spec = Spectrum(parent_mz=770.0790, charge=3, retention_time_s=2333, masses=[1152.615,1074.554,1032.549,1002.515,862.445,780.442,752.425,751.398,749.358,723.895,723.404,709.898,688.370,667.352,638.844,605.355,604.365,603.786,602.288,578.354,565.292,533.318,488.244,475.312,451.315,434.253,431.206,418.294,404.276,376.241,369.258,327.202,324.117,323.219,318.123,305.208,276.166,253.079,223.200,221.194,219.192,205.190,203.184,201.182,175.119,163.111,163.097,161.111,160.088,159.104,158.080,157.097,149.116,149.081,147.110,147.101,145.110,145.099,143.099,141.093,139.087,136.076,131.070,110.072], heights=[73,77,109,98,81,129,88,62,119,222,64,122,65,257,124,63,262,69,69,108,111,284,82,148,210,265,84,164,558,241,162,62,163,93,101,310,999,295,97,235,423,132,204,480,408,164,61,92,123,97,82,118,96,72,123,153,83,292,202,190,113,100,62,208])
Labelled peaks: 175.119 (y_1+ +R); 276.166 (y_2+ +T); 488.244 (y_4+ +PD); 602.288 (y_5+ +N); 749.358 (y_6+ +F); 862.445 (y_7+ +L); 1032.549 (y_9+ +GL); 369.258 (b_1++ +(+304.21)-K(+304.21)); 638.844 (b_5++); 667.352 (b_6++ +G); 723.895 (b_7++ +L); 780.442 (b_8++ +L); 136.076 (immonium Y)
Shortlist:
1. (+304.21)-K(+304.21)YC(+57.02)SEGLLFNPDTR, firm
Formula: C88[13C]14H162N26[15N]2O30S
Error: +0.4 ppm
Matched intensity: 26%

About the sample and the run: Sample origin: Penaeus vannamei. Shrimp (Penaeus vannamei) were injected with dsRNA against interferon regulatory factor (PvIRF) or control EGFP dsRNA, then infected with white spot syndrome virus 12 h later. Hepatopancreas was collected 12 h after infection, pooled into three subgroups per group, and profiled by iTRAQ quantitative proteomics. Conditions of this sample: material: hepatopancreas; treatment: white spot syndrome virus infection; time: 12 h post infection. Proteolysis: trypsin. The experiment used Q Exactive HF as its mass spectrometer.